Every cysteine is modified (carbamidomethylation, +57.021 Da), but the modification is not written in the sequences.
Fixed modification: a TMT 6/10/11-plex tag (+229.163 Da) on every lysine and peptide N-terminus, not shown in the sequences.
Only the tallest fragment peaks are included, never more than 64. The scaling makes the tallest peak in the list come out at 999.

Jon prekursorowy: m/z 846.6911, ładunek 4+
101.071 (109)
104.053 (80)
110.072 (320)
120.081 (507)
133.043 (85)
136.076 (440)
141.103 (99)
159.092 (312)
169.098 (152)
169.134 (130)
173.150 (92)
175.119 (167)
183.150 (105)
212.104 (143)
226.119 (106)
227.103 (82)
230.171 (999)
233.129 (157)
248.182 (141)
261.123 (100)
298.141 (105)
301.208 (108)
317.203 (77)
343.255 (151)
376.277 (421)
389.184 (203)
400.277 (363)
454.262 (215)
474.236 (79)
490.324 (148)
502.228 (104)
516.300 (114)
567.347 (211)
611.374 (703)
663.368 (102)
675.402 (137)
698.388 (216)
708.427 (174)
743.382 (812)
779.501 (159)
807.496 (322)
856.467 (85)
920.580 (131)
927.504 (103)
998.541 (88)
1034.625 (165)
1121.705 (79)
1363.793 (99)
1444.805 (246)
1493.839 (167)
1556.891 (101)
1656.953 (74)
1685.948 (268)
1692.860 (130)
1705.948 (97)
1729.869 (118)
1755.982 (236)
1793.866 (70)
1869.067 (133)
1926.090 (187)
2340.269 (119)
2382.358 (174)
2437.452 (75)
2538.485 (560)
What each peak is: 101.071: imm Q, 104.053: imm M, 120.081: imm F, 136.076: imm Y, 175.119: y1, 230.171: whole tag, 301.208: b1, 389.184: PYQ internal, 400.277: b2, 502.228: PPSGY internal, 611.374: b4, 708.427: b5, 743.382: y6, 779.501: a6, 807.496: b6, 856.467: y7, 920.580: b7, 927.504: y8, 998.541: y9, 1034.625: b8, 1729.869: y16-CH4SO, 1793.866: y16
Rank 1: AVPNPVINPYQPAPPSGYFM(ox)AAIPQTQNR
Assignment confidence: 90%
Mods: oxidation on M20; Formula: C151[13C]4H236N39[15N]O43S; Calculated monoisotopic mass: 3382.7335 Da; Precursor error: +0.5 ppm; Share of listed intensity explained: 47%; Bond coverage: 13 of 28; Protein: Polyadenylate-binding protein 1 (PABPC1, P11940); Observed mass: 3382.735 Da; Residues whose order the peaks leave open: P3-N4, P9-A13, P14-M20, P24-N28

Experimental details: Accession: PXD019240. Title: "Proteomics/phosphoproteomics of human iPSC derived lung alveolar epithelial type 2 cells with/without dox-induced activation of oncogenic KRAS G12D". Sample origin: Homo sapiens. Recorded for this sample: strain: iPSC line with NKX2-1 GFP and SFTPC tdTomato reporters; material: iPSC-derived alveolar epithelial type 2 cells; genotype: doxycycline-inducible KRAS G12D in AAVS1; extract: whole proteome; tmt mix: doxycycline vs vehicle. Digested with trypsin. The mass spectrometer was Q Exactive HF-X. Fragment m/z values are singly charged equivalents where a charge could be assigned, and as recorded otherwise.